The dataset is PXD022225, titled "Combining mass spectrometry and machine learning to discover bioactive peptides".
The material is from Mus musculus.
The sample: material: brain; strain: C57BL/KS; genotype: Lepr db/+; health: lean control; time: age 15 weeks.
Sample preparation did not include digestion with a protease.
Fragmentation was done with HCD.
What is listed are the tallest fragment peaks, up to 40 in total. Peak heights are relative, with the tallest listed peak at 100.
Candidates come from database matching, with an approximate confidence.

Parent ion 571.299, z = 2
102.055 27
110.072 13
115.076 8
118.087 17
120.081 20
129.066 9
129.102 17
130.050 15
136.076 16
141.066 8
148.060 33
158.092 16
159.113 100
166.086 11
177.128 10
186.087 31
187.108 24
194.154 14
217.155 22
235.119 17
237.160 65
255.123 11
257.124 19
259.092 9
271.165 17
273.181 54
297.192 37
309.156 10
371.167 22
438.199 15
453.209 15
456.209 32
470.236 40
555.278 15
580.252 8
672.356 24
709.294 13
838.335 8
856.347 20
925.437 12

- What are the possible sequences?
    NAANVPAGTEVV: 99%

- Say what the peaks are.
  102.06 immonium E; 118.09 y1; 158.09 a2; 186.09 b2; 217.16 y2; 257.12 b3; 371.17 b4; 453.21 b5-NH3; 456.21 int PAGTE; 470.24 b5; 555.28 int PAGTEV; 672.36 y7; 925.44 b10

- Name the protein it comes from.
  Triosephosphate isomerase (Tpi1, P17751), residues 30 to 41.

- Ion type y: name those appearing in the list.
  y1, y2 and y7.

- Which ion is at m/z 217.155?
  m/z 217.155 is y2: the last 2 residues (VV), charge 1+.